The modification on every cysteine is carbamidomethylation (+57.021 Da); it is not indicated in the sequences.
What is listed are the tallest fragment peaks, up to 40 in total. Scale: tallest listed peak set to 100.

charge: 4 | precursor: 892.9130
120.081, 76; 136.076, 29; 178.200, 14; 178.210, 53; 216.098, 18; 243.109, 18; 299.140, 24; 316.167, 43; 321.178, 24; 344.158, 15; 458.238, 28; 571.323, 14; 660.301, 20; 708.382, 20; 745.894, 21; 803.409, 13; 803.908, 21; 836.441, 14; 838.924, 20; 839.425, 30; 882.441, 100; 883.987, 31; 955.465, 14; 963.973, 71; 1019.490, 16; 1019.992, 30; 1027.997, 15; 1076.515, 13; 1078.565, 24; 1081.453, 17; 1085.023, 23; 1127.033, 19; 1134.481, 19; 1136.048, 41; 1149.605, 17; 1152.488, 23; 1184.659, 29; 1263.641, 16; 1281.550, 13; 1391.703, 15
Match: LW(ox)TDQYEEAFTNQYSADVQNALEQHLHSSK, 0.75
Observed mass: 3567.623 Da
Assigned peaks:
y3	321.178
y4	458.238
y5	571.323
y6	708.382
y7	836.441
y9	1078.565
y10	1149.605
y11	1263.641
y12	1391.703
y13²⁺	745.894
y14²⁺	803.409
y15²⁺	838.924
y16²⁺	882.441
y17²⁺	963.973
y18²⁺	1027.997
y19²⁺	1085.023
b2	316.167
b5	660.301
b8	1081.453
b9	1152.488
y17-NH3²⁺	955.465
y18-NH3²⁺	1019.490
y19-NH3²⁺	1076.515
y20-NH3²⁺	1127.033
b9-H2O	1134.481
b10-H2O	1281.550
internal TN	216.098
internal NQ	243.109
internal TNQ	344.158
immonium F	120.081
immonium Y	136.076
y14²⁺ M+1	803.908
y15²⁺ M+1	839.425
y18-NH3²⁺ M+1	1019.992

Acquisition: Sample from Homo sapiens. Conditions of this sample: material: cells; genotype: overexpression of Flag-tagged SETD5 and OGT; treatment: Thiamet-G (OGA inhibitor); extract: anti-FLAG immunoprecipitation, SETD5 gel band in-gel tryptic digest. The sample was digested using trypsin. Fragmentation was carried out by HCD, with Orbitrap Fusion Lumos as the instrument.